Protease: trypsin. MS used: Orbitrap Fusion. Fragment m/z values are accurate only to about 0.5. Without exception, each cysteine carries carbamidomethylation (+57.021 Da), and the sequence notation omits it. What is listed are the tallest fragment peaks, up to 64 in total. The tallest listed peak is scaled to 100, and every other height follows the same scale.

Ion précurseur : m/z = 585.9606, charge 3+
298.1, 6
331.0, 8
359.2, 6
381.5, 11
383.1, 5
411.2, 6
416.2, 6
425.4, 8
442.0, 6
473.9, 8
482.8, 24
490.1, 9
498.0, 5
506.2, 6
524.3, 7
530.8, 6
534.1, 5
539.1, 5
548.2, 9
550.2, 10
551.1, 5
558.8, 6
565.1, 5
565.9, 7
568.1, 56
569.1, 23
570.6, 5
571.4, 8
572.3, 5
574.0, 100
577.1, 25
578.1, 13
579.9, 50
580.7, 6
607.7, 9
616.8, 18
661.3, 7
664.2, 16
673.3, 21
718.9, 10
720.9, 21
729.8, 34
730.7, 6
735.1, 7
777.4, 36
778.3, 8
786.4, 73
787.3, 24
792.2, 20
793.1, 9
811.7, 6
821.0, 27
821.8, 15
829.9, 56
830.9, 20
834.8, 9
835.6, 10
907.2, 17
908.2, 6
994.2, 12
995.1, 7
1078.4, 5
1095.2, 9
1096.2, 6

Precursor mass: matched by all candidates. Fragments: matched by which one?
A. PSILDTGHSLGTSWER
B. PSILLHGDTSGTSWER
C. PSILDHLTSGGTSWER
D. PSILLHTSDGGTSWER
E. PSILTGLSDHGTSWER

Candidate D.

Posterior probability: 99%
Fragment ions: y3 +WER 490.1, y4 +S 577.1, y6 +GT 735.1, y7 +G 792.2, y8 +D 907.2, y9 +S 994.2, y10 +T 1095.2, y10^2 548.2, y11^2 +H 616.8, y12^2 +L 673.3, y13^2 +L 729.8, y14^2 +I 786.4, y15^2 +S 829.9, b3 +PSI 298.1, b4 +L 411.2, b5 +L 524.3, b6 +H 661.3, b7^2 +T 381.5, b9^2 +SD 482.8, b11 +GG 1078.4, y11-H2O^2 607.7, y12-H2O^2 664.2, y13-H2O^2 720.9, y14-H2O^2 777.4, y15-H2O^2 821.0, b5-H2O 506.2, b9-H2O^2 473.9, prec-H2O^3 579.9, y4 13C 578.1, y7 13C 793.1, y8 13C 908.2, y9 13C 995.1, y10 13C 1096.2